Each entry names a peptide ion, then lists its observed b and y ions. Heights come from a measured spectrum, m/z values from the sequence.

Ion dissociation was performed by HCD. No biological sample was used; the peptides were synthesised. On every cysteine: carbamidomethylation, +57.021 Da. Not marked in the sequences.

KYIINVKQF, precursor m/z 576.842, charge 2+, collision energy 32
<peaks>
166.09[552] (y1)
292.17[414] (b2)
294.14[621] (y2)
405.25[517] (b3)
422.24[827] (y3)
494.30[276] (b8++)
518.33[379] (b4)
521.31[172] (y4)
632.38[207] (b5)
635.35[379] (y5)
731.45[1000] (b6)
748.44[517] (y6)
859.54[896] (b7)
861.52[448] (y7)
1024.58[310] (y8)
</peaks>

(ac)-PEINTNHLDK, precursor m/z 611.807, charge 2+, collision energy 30
<peaks>
147.11[130] (y1)
262.14[180] (y2)
269.11[1000] (b2)
364.19[20] (y6++)
375.22[90] (y3)
382.20[150] (b3)
421.21[30] (y7++)
477.75[170] (y8++)
496.24[20] (b4)
512.28[110] (y4)
597.29[20] (b5)
626.33[110] (y5)
711.33[20] (b6)
727.37[210] (y6)
841.42[690] (y7)
848.39[50] (b7)
954.50[320] (y8)
961.47[40] (b8)
1076.50[50] (b9)
1083.54[190] (y9)
</peaks>

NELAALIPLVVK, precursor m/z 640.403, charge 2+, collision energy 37
<peaks>
147.11[60] (y1)
244.09[910] (b2)
246.18[140] (y2)
345.25[150] (y3)
357.18[520] (b3)
428.21[90] (b4)
458.33[20] (y4)
499.25[40] (b5)
555.39[1000] (y5)
612.34[20] (b6)
668.47[170] (y6)
781.55[100] (y7)
852.59[150] (y8)
923.63[150] (y9)
1036.71[50] (y10)
</peaks>

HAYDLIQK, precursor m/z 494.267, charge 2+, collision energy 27
<peaks>
147.11[420] (y1)
209.10[1000] (b2)
275.17[400] (y2)
357.18[70] (b6++)
372.17[90] (b3)
388.26[100] (y3)
487.19[410] (b4)
501.34[290] (y4)
600.28[910] (b5)
616.37[100] (y5)
713.36[840] (b6)
779.43[850] (y6)
841.42[310] (b7)
850.47[710] (y7)
</peaks>

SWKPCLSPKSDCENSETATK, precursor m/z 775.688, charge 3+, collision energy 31
<peaks>
147.11[81] (y1)
248.16[113] (y2)
274.12[306] (b2)
319.20[65] (y3)
402.21[32] (b3)
420.25[97] (y4)
430.21[32] (b7++)
440.21[32] (y8++)
499.27[32] (b4)
549.29[16] (y5)
586.30[32] (b10++)
636.32[48] (y6)
733.83[129] (y13++)
750.36[65] (y7)
772.38[16] (b6)
777.34[81] (y14++)
833.88[48] (y15++)
859.41[32] (b7)
879.41[32] (y8)
913.90[81] (y16++)
953.41[113] (b16++)
962.42[1000] (y17++)
1026.47[113] (y18++)
1039.44[65] (y9)
1084.56[16] (b9)
1154.46[65] (y10)
1241.49[113] (y11)
1369.59[16] (y12)
1466.64[145] (y13)
1553.67[32] (y14)
1666.76[16] (y15)
</peaks>

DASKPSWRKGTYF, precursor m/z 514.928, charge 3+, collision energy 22
<peaks>
166.09[397] (y1)
187.07[190] (b2)
274.10[48] (b3)
329.15[79] (y2)
402.20[63] (b4)
571.29[397] (y9++)
607.82[95] (b11++)
635.34[127] (y10++)
678.86[1000] (y11++)
689.35[651] (b12++)
714.38[63] (y12++)
</peaks>

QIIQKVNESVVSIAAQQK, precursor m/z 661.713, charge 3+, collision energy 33
<peaks>
147.11[100] (y1)
242.15[320] (b2)
275.17[180] (y2)
329.70[10] (y6++)
355.23[80] (b3)
403.23[120] (y3)
474.27[360] (y4)
483.29[50] (b4)
520.79[60] (b9++)
545.30[730] (y5)
570.32[40] (b10++)
658.39[340] (y6)
663.37[40] (b12++)
710.46[20] (b6)
745.42[1000] (y7)
750.92[70] (y14++)
814.95[30] (y15++)
844.49[680] (y8)
871.49[90] (y16++)
943.56[100] (y9)
953.54[20] (b8)
1030.59[90] (y10)
1040.57[30] (b9)
1139.64[40] (b10)
1159.63[30] (y11)
1273.67[60] (y12)
1372.74[30] (y13)
</peaks>

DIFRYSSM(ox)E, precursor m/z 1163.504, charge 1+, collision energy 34
<peaks>
229.12[400] (b2)
295.10[67] (y2)
376.19[289] (b3)
382.13[89] (y3)
532.29[1000] (b4)
632.22[111] (y5)
695.35[156] (b5)
782.38[156] (b6)
869.42[267] (b7)
1016.45[200] (b8)
1048.48[400] (y8)
</peaks>

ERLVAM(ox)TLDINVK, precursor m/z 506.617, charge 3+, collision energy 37
<peaks>
147.11[290] (y1)
246.18[170] (y2)
249.66[20] (b4++)
285.17[20] (b5++)
286.15[140] (b2)
351.21[20] (y6++)
358.69[40] (b6++)
360.22[270] (y3)
399.24[180] (b3)
473.31[250] (y4)
498.30[440] (b4)
569.34[1000] (b5)
588.34[670] (y5)
701.42[220] (y6)
716.38[190] (b6)
802.47[140] (y7)
817.42[100] (b7)
</peaks>

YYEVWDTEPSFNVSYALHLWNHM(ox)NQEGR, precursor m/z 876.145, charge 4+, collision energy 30
<peaks>
175.12[24] (y1)
232.14[146] (y2)
245.12[24] (y4++)
327.13[878] (b2)
361.18[24] (y3)
444.19[73] (y7++)
456.18[976] (b3)
555.24[207] (b4)
603.28[98] (y5)
650.80[37] (y10++)
719.33[195] (y11++)
741.32[110] (b5)
750.32[85] (y6)
775.87[85] (y12++)
806.05[622] (y20+++)
811.39[122] (y13++)
856.35[24] (b6)
887.38[98] (y7)
892.92[207] (y14++)
936.43[659] (y15++)
957.40[24] (b7)
985.97[171] (y16++)
1001.42[98] (y8)
1042.99[305] (y17++)
1116.52[219] (y18++)
1160.04[183] (y19++)
1187.50[232] (y9)
1208.57[1000] (y20++)
1273.09[73] (y21++)
1300.59[122] (y10)
1323.61[85] (y22++)
1381.12[61] (y23++)
1437.64[37] (y11)
</peaks>

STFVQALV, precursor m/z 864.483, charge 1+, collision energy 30
<peaks>
189.09[83] (b2)
231.17[67] (y2)
336.16[1000] (b3)
430.27[150] (y4)
435.22[517] (b4)
563.28[233] (b5)
634.32[583] (b6)
747.40[100] (b7)
</peaks>

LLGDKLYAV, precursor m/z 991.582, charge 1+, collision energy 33
<peaks>
189.12[10] (y2)
227.18[390] (b2)
284.20[100] (b3)
399.22[450] (b4)
527.32[590] (b5)
593.37[80] (y5)
640.40[1000] (b6)
765.41[60] (y7)
803.47[430] (b7)
874.50[190] (b8)
878.50[30] (y8)
</peaks>

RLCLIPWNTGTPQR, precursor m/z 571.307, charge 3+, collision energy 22
<peaks>
175.12[20] (y1)
200.62[30] (y3++)
272.16[40] (b4++)
328.70[110] (b5++)
330.18[20] (y6++)
377.23[110] (b6++)
387.20[30] (y7++)
400.23[130] (y3)
430.22[50] (b3)
470.27[20] (b7++)
501.28[60] (y4)
527.29[50] (b8++)
528.76[530] (y9++)
543.31[320] (b4)
558.30[310] (y5)
577.81[160] (b9++)
585.31[10] (y10++)
656.39[1000] (b5)
659.35[220] (y6)
753.44[10] (b6)
773.39[190] (y7)
939.52[100] (b7)
959.47[30] (y8)
1053.57[40] (b8)
1056.52[130] (y9)
</peaks>